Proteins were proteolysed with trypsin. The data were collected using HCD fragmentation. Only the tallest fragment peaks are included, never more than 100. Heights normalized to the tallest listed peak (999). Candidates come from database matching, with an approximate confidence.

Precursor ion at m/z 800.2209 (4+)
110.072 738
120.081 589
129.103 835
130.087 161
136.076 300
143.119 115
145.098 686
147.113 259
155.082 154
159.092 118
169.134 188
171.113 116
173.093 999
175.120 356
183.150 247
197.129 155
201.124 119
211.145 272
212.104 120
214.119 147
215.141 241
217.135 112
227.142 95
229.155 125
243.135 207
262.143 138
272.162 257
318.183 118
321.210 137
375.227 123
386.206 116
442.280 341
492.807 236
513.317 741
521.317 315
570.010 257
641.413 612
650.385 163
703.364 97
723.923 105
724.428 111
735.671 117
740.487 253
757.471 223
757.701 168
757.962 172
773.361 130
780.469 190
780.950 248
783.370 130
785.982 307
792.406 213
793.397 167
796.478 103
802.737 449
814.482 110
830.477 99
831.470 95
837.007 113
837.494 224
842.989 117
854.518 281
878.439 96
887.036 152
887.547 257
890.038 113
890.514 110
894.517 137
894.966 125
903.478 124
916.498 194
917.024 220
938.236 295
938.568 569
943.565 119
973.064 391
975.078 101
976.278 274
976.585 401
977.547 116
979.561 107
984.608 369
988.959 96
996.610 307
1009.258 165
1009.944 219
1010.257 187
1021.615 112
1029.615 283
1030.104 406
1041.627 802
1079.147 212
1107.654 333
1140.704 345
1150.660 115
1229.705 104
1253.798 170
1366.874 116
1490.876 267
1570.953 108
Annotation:
b2+	173.093
y10+	1041.627
y5+	513.317
imm. H	110.072
a2+	145.098
y6+	641.413
imm. F	120.081
b28+++	938.568
b19++	973.064
y9+	984.608
y1+	175.120
y11+	1140.704
y4+	442.280
b22++	1107.654
y10++	521.317
y15++	785.982
y27+++	938.236
b20++	1029.615
y16++	854.518
PL internal	211.145
b15+	1490.876
y8+	887.547
y16+++	570.010
b3+	272.162
y7+	740.487
PL-CO internal	183.150
y9++	492.807
y14++	757.471
b21++	1079.147
b18++	916.498
y12+	1253.798
y29+++	1009.258
y19+++	650.385
b2-H2O+	155.082
VN internal	214.119
y6++	321.210
NP internal	212.104
GFL internal	318.183
b17++	842.989
AV internal	171.113
b4+	386.206
y13+	1366.874
b11+	1150.660
AV-CO internal	143.119
y17++	890.038
b10+	1021.615
b16++	814.482
y15+	1570.953
b24++	1229.705
y19++	975.078
y24+++	830.477
Peptide matches:
#1 TAVNPLLRGVEVGLAHGFLLVGPFVKAGPLR | 0.50
#2 TAVNPLLRGVEVGLAHGFLIVGPFVKAGPLR | 0.50
Measured neutral mass: 3196.854 Da